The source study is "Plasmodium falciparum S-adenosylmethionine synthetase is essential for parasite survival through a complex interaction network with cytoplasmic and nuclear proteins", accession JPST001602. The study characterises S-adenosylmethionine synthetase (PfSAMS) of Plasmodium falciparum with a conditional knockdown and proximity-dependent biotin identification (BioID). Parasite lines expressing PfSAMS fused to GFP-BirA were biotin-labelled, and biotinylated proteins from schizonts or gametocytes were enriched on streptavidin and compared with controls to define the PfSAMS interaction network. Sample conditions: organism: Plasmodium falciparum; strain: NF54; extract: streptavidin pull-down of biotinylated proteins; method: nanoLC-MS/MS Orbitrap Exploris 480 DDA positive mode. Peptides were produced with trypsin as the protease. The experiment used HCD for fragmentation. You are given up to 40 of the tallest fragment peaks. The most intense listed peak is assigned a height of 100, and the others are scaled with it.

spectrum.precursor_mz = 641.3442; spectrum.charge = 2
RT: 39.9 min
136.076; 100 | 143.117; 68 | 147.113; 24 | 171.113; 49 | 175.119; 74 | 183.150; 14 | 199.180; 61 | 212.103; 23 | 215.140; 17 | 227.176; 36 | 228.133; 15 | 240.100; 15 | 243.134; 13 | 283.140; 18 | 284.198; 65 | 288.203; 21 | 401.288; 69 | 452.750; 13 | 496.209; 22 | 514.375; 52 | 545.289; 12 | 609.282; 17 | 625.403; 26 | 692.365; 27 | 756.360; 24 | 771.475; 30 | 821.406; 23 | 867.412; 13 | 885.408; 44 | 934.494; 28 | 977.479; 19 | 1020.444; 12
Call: GILLEFLDSM(+15.99)K [very high, 99%]
Mods: oxidation on M10; Elemental formula: C58H96N12O18S; Calculated monoisotopic mass: 1280.6686 Da; Mass error: +4.1 ppm; Bond coverage: 6 of 10; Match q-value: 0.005
Labelled peaks: 143.12 a2, 147.11 y1, 171.11 b2, 284.20 b3, 496.21 y4, 692.37 y6-CH4SO, 756.36 y6, 821.41 y7-CH4SO, 885.41 y7, 934.49 y8-CH4SO